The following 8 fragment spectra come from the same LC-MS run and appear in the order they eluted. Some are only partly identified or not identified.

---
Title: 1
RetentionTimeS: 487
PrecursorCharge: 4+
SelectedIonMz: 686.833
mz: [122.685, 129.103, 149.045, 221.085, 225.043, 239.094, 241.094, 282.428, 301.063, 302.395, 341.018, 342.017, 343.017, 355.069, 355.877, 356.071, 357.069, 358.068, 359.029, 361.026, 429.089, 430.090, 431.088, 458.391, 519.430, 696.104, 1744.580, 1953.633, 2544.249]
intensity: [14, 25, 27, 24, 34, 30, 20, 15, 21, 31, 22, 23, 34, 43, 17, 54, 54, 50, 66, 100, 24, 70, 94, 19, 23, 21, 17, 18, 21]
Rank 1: no confident match

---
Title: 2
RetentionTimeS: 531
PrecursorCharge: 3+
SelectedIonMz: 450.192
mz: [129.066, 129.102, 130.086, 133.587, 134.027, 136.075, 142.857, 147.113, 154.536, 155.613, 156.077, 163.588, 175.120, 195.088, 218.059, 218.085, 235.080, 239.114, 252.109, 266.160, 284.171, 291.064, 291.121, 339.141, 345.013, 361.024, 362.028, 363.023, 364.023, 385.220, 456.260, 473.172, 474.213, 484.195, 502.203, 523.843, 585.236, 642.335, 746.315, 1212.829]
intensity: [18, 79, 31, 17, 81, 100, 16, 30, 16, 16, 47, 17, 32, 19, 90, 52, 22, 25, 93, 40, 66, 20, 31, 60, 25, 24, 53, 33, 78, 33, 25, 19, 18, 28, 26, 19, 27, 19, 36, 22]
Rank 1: HNSYTC[+58.0055]EATHK
ID confidence: high
Fragment ions:
147.11,y1
284.17,y2
385.22,y3
456.26,y4
746.32,y6
252.11,b2
339.14,b3
502.20,b4
129.10,y1-H2O
130.09,y1-NH3
266.16,y2-H2O
235.08,b2-NH3
484.20,b4-H2O
585.24,b5-H2O
136.08,imm(Y)

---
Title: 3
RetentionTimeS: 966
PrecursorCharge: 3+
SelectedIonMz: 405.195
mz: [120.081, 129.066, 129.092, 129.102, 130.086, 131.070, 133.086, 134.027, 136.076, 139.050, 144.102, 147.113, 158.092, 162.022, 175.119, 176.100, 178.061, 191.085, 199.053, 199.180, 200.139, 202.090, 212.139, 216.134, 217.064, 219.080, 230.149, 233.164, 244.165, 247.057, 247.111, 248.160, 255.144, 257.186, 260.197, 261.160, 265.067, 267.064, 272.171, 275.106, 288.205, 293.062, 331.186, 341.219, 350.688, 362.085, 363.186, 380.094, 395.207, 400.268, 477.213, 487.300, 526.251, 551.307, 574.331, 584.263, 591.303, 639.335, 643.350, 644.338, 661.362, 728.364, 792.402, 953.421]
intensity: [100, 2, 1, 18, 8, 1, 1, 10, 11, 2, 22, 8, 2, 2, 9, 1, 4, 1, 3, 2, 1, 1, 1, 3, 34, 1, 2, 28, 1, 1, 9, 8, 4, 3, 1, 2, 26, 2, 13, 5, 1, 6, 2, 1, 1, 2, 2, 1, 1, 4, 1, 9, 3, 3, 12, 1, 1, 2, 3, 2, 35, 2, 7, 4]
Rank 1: FIC[+58.0055]MSSSKPR
ID confidence: high
Fragment ions:
175.12,y1
272.17,y2
400.27,y3
487.30,y4
574.33,y5
661.36,y6
331.19,y6²⁺
792.40,y7
953.42,y8
477.21,y8²⁺
261.16,b2
158.09,y1-NH3
255.14,y2-NH3
643.35,y6-H2O
644.34,y6-NH3
233.16,a2
191.09,internal-MS-CO
216.13,internal-SK
219.08,internal-MS
247.11,internal-IC[+58.0055]-CO
265.07,internal-C[+58.0055]M-CO
275.11,internal-IC[+58.0055]
293.06,internal-C[+58.0055]M
362.09,internal-C[+58.0055]MS-H2O
380.09,internal-C[+58.0055]MS
120.08,imm(F)

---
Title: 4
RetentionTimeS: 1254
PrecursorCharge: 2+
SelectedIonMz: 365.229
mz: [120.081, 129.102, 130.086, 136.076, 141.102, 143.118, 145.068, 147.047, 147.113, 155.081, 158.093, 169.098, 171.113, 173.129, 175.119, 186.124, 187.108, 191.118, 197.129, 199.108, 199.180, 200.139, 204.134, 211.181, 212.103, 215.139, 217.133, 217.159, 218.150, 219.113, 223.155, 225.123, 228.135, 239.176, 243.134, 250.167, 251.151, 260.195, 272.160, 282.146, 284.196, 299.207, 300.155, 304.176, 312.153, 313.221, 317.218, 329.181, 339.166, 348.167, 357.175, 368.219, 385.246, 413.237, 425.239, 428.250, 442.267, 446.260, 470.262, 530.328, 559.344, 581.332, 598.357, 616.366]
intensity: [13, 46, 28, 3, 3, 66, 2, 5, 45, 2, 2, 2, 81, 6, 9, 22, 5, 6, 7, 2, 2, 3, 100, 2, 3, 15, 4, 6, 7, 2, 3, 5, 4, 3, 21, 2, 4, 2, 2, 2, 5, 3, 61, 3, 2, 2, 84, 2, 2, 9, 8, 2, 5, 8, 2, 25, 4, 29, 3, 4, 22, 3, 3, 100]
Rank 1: LGLELGK
ID confidence: high
Fragment ions:
147.11,y1
204.13,y2
317.22,y3
446.26,y4
559.34,y5
616.37,y6
171.11,b2
284.20,b3
413.24,b4
129.10,y1-H2O
130.09,y1-NH3
186.12,y2-H2O
187.11,y2-NH3
299.21,y3-H2O
428.25,y4-H2O
598.36,y6-H2O
143.12,a2
385.25,a4
215.14,internal-LE-CO
225.12,internal-LE-H2O
243.13,internal-LE
282.15,internal-GLE-H2O
300.16,internal-GLE

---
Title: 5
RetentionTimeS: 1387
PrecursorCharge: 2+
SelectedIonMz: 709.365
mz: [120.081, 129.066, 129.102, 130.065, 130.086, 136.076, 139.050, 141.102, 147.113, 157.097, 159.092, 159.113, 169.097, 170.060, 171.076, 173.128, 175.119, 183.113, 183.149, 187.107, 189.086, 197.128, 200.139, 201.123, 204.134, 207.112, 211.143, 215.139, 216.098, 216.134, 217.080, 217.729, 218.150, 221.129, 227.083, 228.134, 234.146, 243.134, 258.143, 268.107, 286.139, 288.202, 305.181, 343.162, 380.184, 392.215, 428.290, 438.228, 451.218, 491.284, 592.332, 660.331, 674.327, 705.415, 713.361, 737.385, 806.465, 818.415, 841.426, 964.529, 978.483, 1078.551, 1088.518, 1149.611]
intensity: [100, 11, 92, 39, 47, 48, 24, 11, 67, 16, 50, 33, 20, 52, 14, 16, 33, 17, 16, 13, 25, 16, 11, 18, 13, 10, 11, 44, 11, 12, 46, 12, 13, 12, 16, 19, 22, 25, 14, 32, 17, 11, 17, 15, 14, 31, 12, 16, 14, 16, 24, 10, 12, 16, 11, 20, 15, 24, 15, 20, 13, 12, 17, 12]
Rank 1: unassigned

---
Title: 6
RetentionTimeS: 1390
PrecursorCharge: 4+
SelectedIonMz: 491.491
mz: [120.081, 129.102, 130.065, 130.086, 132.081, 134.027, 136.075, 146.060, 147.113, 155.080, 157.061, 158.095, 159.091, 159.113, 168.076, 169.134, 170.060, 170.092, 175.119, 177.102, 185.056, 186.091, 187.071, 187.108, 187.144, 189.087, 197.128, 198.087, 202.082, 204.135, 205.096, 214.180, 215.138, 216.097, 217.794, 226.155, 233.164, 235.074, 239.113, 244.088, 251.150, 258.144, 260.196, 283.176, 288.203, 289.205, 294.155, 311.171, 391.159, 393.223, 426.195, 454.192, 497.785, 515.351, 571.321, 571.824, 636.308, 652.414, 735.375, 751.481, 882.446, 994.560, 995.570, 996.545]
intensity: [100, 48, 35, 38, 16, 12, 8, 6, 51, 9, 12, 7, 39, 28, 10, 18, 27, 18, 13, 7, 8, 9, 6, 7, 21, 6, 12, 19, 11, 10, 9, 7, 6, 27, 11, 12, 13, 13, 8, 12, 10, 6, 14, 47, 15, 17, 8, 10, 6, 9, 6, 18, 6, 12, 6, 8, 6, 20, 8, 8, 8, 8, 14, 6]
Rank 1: unknown

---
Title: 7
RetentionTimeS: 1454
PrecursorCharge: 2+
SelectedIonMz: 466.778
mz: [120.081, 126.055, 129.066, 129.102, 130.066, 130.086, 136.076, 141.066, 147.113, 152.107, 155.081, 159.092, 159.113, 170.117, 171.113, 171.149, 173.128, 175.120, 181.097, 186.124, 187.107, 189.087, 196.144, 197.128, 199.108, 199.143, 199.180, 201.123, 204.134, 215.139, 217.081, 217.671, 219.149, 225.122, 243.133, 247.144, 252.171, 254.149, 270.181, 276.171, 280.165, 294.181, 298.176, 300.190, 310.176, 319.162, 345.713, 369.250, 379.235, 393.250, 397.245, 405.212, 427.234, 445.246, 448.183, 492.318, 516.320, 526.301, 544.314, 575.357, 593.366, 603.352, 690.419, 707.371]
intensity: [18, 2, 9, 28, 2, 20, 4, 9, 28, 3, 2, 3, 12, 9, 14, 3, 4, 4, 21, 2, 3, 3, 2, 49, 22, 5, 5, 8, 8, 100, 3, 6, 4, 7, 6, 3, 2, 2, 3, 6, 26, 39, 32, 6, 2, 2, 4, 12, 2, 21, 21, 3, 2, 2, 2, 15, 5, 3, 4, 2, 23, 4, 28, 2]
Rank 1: ELPTVVFK
ID confidence: high
Fragment ions:
147.11,y1
294.18,y2
393.25,y3
492.32,y4
593.37,y5
690.42,y6
345.71,y6²⁺
243.13,b2
129.10,y1-H2O
130.09,y1-NH3
276.17,y2-H2O
575.36,y5-H2O
225.12,b2-H2O
215.14,a2
171.11,internal-PT-CO
171.15,internal-VV-CO
173.13,internal-TV-CO
181.10,internal-PT-H2O
199.11,internal-PT
199.14,internal-VV
201.12,internal-TV
219.15,internal-VF-CO
247.14,internal-VF
280.17,internal-PTV-H2O
298.18,internal-PTV
300.19,internal-TVV
397.25,internal-PTVV
544.31,internal-PTVVF
120.08,imm(F)

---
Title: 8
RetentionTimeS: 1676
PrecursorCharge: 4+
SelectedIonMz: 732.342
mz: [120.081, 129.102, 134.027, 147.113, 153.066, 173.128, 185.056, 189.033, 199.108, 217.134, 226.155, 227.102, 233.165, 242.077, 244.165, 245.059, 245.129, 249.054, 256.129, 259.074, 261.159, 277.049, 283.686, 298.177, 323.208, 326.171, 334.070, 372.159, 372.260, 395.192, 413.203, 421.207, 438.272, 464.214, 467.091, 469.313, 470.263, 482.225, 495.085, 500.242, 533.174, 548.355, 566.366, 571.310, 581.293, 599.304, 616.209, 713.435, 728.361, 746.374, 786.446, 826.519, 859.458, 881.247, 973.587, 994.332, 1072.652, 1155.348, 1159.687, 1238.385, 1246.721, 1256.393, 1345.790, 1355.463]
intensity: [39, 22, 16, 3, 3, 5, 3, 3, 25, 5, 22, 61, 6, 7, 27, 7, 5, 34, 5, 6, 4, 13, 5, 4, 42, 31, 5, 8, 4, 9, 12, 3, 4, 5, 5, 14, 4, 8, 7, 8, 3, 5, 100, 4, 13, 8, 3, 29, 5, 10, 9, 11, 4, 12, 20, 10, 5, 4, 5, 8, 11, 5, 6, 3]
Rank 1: DC[+58.0055]GC[+58.0055]KPC[+58.0055]IC[+58.0055]TVPEVSSVFIFPPKPK
ID confidence: high
Fragment ions:
147.11,y1
244.17,y2
372.26,y3
469.31,y4
566.37,y5
283.69,y5²⁺
713.44,y6
826.52,y7
973.59,y8
1072.65,y9
1159.69,y10
1246.72,y11
1345.79,y12
786.45,y14²⁺
277.05,b2
334.07,b3
495.09,b4
881.25,b7
994.33,b8
1155.35,b9
1256.39,b10
1355.46,b11
129.10,y1-H2O
226.16,y2-H2O
1238.39,b10-H2O
249.05,a2
467.09,a4
199.11,internal-PE-CO
217.13,internal-FP-CO
227.10,internal-PE
233.17,internal-FI-CO
245.13,internal-FP
259.07,internal-PC[+58.0055]
261.16,internal-FI
298.18,internal-TVP
323.21,internal-PPK
326.17,internal-VPE
372.16,internal-PC[+58.0055]I
413.20,internal-PEVS
421.21,internal-SSVF
533.17,internal-PC[+58.0055]IC[+58.0055]
599.30,internal-PEVSSV
120.08,imm(F)

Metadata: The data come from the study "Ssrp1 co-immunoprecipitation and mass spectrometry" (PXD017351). Sample source (organism): Mus musculus. Anti-HA magnetic bead immunoprecipitation from cell lysates, SDS elution, SDS-PAGE, digestion and labelling; EASY-nLC 1200 coupled to Q Exactive HF-X; searched with Proteome Discoverer 2.2. Conditions of this sample: strain: E14 embryonic stem cells; material: cells; treatment: control: 3HA tag only (empty pCAG-3HA); extract: anti-HA immunoprecipitation. The sample was digested using trypsin. Note that fragmentation was by HCD.